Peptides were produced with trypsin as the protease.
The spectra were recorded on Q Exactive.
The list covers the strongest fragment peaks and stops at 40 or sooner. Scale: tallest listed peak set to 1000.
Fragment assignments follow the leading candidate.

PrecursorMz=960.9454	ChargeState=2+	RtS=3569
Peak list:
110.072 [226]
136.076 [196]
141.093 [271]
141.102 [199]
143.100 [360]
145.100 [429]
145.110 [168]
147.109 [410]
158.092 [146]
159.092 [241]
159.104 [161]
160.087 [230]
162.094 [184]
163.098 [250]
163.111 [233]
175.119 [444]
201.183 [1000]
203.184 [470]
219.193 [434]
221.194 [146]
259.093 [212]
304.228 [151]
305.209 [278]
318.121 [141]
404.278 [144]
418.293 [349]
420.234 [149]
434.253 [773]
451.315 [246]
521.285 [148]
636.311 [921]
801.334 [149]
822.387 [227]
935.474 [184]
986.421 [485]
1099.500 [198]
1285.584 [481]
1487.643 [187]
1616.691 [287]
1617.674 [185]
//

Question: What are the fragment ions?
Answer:
mz,ion
175.12,y1
801.33,y6
986.42,y8
1099.50,y9
1285.58,y10
1487.64,y12
434.25,b1
521.29,b2
636.31,b3
822.39,b4
935.47,b5
158.09,y1-NH3
318.12,y2-NH3
159.09,immonium W
305.21,tag ion

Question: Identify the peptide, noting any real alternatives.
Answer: [iTRAQ8plex]-ESDWLGQSMFTC[Carbamidomethyl]R (confidence 0.99)

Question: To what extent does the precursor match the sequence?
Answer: We calculate m/z 960.9479, so the error is -2.6 ppm.